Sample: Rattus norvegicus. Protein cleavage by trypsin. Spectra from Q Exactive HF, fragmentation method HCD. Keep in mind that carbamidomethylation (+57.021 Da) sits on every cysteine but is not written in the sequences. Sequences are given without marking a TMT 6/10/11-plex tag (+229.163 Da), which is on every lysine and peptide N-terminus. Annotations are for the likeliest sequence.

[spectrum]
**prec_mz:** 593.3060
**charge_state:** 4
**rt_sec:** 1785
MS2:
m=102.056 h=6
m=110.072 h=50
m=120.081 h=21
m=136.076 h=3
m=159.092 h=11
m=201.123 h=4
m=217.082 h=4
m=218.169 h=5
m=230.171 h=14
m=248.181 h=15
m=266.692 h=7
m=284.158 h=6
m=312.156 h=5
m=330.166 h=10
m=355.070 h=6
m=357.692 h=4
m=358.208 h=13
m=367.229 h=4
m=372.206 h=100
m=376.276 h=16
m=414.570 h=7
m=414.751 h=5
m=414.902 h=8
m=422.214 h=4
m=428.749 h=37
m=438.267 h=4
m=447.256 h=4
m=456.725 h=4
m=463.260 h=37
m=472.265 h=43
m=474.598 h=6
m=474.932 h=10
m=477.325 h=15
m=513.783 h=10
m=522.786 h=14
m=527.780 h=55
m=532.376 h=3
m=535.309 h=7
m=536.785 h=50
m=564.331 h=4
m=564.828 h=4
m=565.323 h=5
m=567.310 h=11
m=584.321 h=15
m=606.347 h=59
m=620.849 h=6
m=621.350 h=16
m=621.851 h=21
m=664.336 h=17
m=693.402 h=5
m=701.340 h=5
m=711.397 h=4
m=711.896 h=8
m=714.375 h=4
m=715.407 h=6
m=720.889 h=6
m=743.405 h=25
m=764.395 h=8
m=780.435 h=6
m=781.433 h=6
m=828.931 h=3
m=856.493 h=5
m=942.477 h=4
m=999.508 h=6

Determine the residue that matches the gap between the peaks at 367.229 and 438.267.
They sit 71.038 apart, and that matches alanine (A) (residue mass 71.037).

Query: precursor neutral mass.
It is 2369.195 Da, since (m/z − 1.00728) × 4 gives that value.

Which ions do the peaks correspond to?
532.376 → y2 +KR
266.692 → y2(2+)
584.321 → y8(2+)
664.336 → y9(2+) +C
764.395 → y11(2+) +SL
367.229 → b1 +H
438.267 → b2 +A
567.310 → b3 +E
284.158 → b3(2+)
714.375 → b4 +F
357.692 → b4(2+)
422.214 → b5(2+) +E
456.725 → b6-18(2+)
102.056 → immonium E
110.072 → immonium H
120.081 → immonium F
136.076 → immonium Y
230.171 → cleaved tag

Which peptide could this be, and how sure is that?
HAEFESLCAQYSADKR [99%]

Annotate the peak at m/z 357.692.
At m/z 357.692: b4(2+), corresponding to the first 4 residues (HAEF), charge 2+.